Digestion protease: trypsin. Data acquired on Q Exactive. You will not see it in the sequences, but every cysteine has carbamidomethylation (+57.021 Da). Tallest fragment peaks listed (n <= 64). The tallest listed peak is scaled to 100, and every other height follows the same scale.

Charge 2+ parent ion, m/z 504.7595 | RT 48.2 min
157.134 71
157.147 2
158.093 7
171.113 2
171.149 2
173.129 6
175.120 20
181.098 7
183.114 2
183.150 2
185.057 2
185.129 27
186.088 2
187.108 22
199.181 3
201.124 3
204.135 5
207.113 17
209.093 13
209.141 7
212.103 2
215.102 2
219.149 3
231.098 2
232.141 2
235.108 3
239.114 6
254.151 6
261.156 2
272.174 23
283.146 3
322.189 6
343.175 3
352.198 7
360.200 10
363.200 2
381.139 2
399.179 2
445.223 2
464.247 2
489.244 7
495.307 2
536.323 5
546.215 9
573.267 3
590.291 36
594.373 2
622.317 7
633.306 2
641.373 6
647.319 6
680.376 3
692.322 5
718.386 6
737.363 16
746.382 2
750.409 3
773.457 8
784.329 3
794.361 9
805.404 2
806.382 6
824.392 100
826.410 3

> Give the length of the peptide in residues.
It has 9 residues.

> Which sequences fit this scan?
AISFTENAR [confident, 99%]

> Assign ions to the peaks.
a_2	157.134
y_1-NH3	158.093
internal IS-CO	173.129
y_1	175.120
internal IS-H2O	183.114
b_2	185.129
internal NA	186.088
internal IS	201.124
internal SF-CO	207.113
internal TE	231.098
internal SF	235.108
b_3-H2O	254.151
y_3-NH3	343.175
y_3	360.200
y_4	489.244
y_5-NH3	573.267
y_5	590.291
y_6	737.363
y_7-H2O	806.382
y_7	824.392

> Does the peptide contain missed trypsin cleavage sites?
Zero missed sites.